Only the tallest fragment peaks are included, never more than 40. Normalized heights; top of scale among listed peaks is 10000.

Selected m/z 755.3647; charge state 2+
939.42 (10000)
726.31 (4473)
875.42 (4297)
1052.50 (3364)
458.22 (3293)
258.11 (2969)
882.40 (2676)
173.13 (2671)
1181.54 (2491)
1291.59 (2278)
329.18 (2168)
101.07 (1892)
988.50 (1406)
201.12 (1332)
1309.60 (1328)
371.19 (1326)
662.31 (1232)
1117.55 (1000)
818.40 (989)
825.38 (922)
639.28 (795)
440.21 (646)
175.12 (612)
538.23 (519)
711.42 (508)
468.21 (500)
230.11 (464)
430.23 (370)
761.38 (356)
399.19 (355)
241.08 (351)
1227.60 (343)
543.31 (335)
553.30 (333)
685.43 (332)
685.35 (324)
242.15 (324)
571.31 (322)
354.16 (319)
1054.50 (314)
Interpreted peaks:
* 101.07 = imm Q
* 173.13 = a2
* 175.12 = y1
* 201.12 = b2
* 230.11 = int(QE-CO)
* 242.15 = int(IQ)
* 258.11 = int(QE)
* 329.18 = b3
* 371.19 = int(IQE)
* 430.23 = a4
* 440.21 = b4-H2O
* 458.22 = b4
* 538.23 = y4
* 543.31 = a5
* 553.30 = b5-H2O
* 571.31 = b5
* 639.28 = y5
* 662.31 = y6-CH4SO
* 685.35 = b7
* 726.31 = y6
* 761.38 = y7-CH4SO
* 818.40 = y8-CH4SO
* 825.38 = y7
* 875.42 = y9-CH4SO
* 882.40 = y8
* 939.42 = y9
* 988.50 = y10-CH4SO
* 1052.50 = y10
* 1117.55 = y11-CH4SO
* 1181.54 = y11
* 1291.59 = y12-H2O
* 1309.60 = y12
Proposed peptide: SIQELGGVSTSM(+15.99)ER
ID confidence: firm, 99%
Modifications: oxidation on M12; Theoretical neutral mass: 1508.7141 Da; Error: +0.5 ppm; Explained intensity: 95%; Precursor neutral mass: 1508.715 Da; Order taken from the database: S1-I2, S11-E13

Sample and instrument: The sample under study is from Nicotiana benthamiana. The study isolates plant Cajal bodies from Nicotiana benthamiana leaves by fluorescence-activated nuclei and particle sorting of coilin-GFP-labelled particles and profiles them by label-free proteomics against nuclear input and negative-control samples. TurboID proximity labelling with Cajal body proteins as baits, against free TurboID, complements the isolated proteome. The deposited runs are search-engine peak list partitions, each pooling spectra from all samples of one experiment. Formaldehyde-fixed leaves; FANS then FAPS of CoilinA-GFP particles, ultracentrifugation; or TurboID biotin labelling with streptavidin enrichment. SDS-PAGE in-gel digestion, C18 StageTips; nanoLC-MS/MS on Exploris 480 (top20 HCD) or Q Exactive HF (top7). The sample: material: leaf nuclear fractions and isolated Cajal bodies; extract: fluorescence-activated sorted nuclei and particles, crosslink reversed; method: label-free, Orbitrap Exploris 480, top20 HCD; pooled peak list. The peptides result from digestion with trypsin. The peak lists were processed by MaxQuant, which moves fragments of known charge to their 1+ m/z.